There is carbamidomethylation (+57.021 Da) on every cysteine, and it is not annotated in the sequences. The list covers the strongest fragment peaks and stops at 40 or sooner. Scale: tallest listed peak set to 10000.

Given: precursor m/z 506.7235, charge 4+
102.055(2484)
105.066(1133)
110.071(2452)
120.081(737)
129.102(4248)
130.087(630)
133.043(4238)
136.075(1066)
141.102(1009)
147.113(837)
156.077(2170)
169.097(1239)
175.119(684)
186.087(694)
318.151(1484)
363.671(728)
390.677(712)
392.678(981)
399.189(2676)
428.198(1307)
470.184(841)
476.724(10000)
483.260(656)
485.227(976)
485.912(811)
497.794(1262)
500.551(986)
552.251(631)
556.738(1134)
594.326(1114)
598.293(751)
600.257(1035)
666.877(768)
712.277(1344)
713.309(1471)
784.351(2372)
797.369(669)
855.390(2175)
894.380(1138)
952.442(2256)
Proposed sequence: ANTHQCLSCPAASRPGCH (confidence 0.99)
Modified residues: only the fixed ones
Chemical formula: C79H126N30O27S3
Backbone bonds with an ion: 11 of 17
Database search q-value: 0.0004
Neutral mass: 2022.865 Da
Cleavage: one end was not made by the enzyme
Order taken from the database: A1-N2, T3-Q5, S13-R14, P15-C17
Peak assignments:
102.055(2484) ?
105.066(1133) ?
110.071(2452) Imm-H
120.081(737) ?
129.102(4248) ?
130.087(630) ?
133.043(4238) Imm-C(cam)
136.075(1066) ?
141.102(1009) int PA-CO
147.113(837) ?
156.077(2170) y1
169.097(1239) int PA
175.119(684) ?
186.087(694) b2
318.151(1484) y9+++
363.671(728) ?
390.677(712) ?
392.678(981) y7++
399.189(2676) ?
428.198(1307) y8++
470.184(841) y4
476.724(10000) y9++
483.260(656) ?
485.227(976) ?
485.912(811) ?
497.794(1262) ?
500.551(986) ?
552.251(631) b5
556.738(1134) y10++
594.326(1114) ?
598.293(751) ?
600.257(1035) y11++
666.877(768) ?
712.277(1344) b6
713.309(1471) y6
784.351(2372) y7
797.369(669) ?
855.390(2175) y8
894.380(1138) b8-H2O
952.442(2256) y9

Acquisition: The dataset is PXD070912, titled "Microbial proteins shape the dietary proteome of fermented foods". Experimental condition: material: tempeh; extract: SDS lysate, S-Trap tryptic peptides. Proteolysis was carried out with trypsin. Spectra were acquired by HCD fragmentation; the instrument was Orbitrap Exploris 480.